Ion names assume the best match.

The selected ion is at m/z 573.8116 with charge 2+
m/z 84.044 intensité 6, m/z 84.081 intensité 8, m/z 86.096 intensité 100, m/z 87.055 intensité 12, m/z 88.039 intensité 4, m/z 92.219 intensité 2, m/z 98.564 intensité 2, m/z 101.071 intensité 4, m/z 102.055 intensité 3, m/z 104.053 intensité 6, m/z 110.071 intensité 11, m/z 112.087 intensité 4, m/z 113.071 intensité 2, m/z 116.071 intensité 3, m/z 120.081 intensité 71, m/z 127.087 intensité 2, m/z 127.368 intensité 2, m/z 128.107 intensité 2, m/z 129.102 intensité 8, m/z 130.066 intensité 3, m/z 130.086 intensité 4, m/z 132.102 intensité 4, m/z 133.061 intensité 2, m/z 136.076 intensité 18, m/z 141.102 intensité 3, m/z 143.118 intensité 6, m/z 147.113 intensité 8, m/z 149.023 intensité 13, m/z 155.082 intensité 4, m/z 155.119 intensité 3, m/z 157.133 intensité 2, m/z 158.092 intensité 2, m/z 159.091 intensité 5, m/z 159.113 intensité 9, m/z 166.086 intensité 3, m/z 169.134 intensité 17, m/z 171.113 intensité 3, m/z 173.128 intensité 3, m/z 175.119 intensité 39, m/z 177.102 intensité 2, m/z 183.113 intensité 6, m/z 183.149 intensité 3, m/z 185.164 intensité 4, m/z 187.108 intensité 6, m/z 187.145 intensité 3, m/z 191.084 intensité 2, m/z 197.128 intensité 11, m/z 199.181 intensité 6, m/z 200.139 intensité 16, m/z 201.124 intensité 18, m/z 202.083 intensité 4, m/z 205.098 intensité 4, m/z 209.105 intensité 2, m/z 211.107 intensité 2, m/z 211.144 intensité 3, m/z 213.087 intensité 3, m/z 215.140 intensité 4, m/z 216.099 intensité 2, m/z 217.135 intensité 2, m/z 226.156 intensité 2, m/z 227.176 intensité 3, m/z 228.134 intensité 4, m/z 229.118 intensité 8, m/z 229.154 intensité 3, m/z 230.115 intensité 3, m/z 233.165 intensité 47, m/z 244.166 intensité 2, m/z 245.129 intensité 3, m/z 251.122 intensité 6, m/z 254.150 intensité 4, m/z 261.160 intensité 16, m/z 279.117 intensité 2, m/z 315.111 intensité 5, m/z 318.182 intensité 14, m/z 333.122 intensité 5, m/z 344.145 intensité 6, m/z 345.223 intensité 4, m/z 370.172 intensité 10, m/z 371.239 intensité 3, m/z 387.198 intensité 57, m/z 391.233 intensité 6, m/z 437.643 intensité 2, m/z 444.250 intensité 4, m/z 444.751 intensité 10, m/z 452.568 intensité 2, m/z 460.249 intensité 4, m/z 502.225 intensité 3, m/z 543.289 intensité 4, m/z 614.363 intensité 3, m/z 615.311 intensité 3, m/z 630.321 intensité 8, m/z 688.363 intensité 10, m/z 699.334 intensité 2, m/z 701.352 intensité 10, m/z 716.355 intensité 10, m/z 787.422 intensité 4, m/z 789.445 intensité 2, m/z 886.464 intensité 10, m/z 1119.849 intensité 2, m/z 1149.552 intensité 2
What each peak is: 175.119 is y1 +R, 387.198 is y3 +PD, 502.225 is y4 +D, 615.311 is y5 +I, 716.355 is y6 +T, 886.464 is y8 +GL, 261.160 is b2 +LF, 318.182 is b3 +G, 158.092 is y1-NH3, 370.172 is y3-NH3, 699.334 is y6-NH3, 233.165 is a2, 143.118 is int(GL-CO), 171.113 is int(GL), 177.102 is int(FG-CO), 187.145 is int(LT-CO), 197.128 is int(LT-H2O), 201.124 is int(ID-CO), 205.098 is int(FG), 213.087 is int(DP), 215.140 is int(LT), 229.118 is int(ID), 86.096 is imm. L/I, 88.039 is imm. D, 112.087 is imm. R-NH3, 120.081 is imm. F
Plausible peptides:
#1 LFGLTIDPDR, 99%
PTMs: none; Molecular formula: C52H83N13O16; Calculated mass: 1145.6081 Da; Matched intensity: 56%; Backbone bonds with an ion: 7 of 9; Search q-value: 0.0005; Measured neutral mass: 1145.609 Da; Residues the ladder does not order: L1-F2, P8-D9

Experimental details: The sample was digested using trypsin. Spectra from Q Exactive, fragmentation method HCD.